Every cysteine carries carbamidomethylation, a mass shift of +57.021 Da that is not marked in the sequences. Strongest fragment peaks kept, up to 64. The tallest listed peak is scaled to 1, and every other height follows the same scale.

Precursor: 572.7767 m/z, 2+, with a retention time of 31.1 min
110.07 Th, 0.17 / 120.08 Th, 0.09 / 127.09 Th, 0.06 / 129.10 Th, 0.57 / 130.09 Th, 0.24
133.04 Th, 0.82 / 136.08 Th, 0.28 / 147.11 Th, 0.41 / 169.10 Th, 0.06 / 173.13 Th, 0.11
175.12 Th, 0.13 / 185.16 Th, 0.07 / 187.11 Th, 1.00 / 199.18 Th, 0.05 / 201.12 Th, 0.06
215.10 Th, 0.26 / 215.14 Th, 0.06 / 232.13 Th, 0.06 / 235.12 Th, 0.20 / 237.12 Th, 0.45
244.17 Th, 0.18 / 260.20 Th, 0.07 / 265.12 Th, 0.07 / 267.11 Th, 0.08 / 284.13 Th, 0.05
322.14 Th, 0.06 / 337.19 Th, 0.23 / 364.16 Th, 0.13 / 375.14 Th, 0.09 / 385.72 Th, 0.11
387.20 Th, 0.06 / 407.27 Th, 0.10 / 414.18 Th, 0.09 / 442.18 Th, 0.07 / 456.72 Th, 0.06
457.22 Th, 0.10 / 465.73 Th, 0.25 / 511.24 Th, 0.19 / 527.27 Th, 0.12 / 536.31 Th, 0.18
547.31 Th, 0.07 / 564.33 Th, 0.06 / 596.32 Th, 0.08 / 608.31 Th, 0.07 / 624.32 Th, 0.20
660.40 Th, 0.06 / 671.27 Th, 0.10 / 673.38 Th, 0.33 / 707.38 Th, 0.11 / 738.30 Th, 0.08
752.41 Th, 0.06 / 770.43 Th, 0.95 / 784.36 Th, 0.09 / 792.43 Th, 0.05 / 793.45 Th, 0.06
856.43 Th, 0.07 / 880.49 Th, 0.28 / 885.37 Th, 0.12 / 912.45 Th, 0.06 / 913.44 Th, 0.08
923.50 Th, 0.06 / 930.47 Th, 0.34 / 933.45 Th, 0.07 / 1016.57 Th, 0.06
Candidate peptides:
1) DVCPHEFIK, 99%
Modifications: only the fixed ones
Theoretical neutral mass: 1143.5383 Da
Precursor mass error: +0.5 ppm
Cleavages seen: 7 of 8
Ions assigned:
110.07 Th, 0.17 Imm-H / 120.08 Th, 0.09 Imm-F / 127.09 Th, 0.06 unknown / 129.10 Th, 0.57 y1-H2O / 130.09 Th, 0.24 y1-NH3
133.04 Th, 0.82 Imm-C(cam) / 136.08 Th, 0.28 unknown / 147.11 Th, 0.41 y1 / 169.10 Th, 0.06 unknown / 173.13 Th, 0.11 unknown
175.12 Th, 0.13 unknown / 185.16 Th, 0.07 unknown / 187.11 Th, 1.00 a2 / 199.18 Th, 0.05 unknown / 201.12 Th, 0.06 unknown
215.10 Th, 0.26 b2 / 215.14 Th, 0.06 unknown / 232.13 Th, 0.06 unknown / 235.12 Th, 0.20 internal PH / 237.12 Th, 0.45 unknown
244.17 Th, 0.18 unknown / 260.20 Th, 0.07 y2 / 265.12 Th, 0.07 unknown / 267.11 Th, 0.08 internal HE / 284.13 Th, 0.05 unknown
322.14 Th, 0.06 unknown / 337.19 Th, 0.23 y5++ / 364.16 Th, 0.13 internal PHE / 375.14 Th, 0.09 b3 / 385.72 Th, 0.11 y6++
387.20 Th, 0.06 unknown / 407.27 Th, 0.10 y3 / 414.18 Th, 0.09 internal HEF / 442.18 Th, 0.07 unknown / 456.72 Th, 0.06 y7-H2O++
457.22 Th, 0.10 y7-NH3++ / 465.73 Th, 0.25 y7++ / 511.24 Th, 0.19 internal PHEF / 527.27 Th, 0.12 internal HEFI / 536.31 Th, 0.18 y4
547.31 Th, 0.07 unknown / 564.33 Th, 0.06 unknown / 596.32 Th, 0.08 unknown / 608.31 Th, 0.07 unknown / 624.32 Th, 0.20 internal PHEFI
660.40 Th, 0.06 unknown / 671.27 Th, 0.10 unknown / 673.38 Th, 0.33 y5 / 707.38 Th, 0.11 unknown / 738.30 Th, 0.08 b6
752.41 Th, 0.06 y6-H2O / 770.43 Th, 0.95 y6 / 784.36 Th, 0.09 unknown / 792.43 Th, 0.05 unknown / 793.45 Th, 0.06 unknown
856.43 Th, 0.07 unknown / 880.49 Th, 0.28 unknown / 885.37 Th, 0.12 b7 / 912.45 Th, 0.06 y7-H2O / 913.44 Th, 0.08 y7-NH3
923.50 Th, 0.06 unknown / 930.47 Th, 0.34 y7 / 933.45 Th, 0.07 unknown / 1016.57 Th, 0.06 unknown

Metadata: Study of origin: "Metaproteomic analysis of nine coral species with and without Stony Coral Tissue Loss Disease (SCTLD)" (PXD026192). Sample details: organism: Dichocoenia stokesii; material: coral nubbin (tissue with skeleton). Proteolysis: trypsin. The instrument was Orbitrap Fusion Lumos.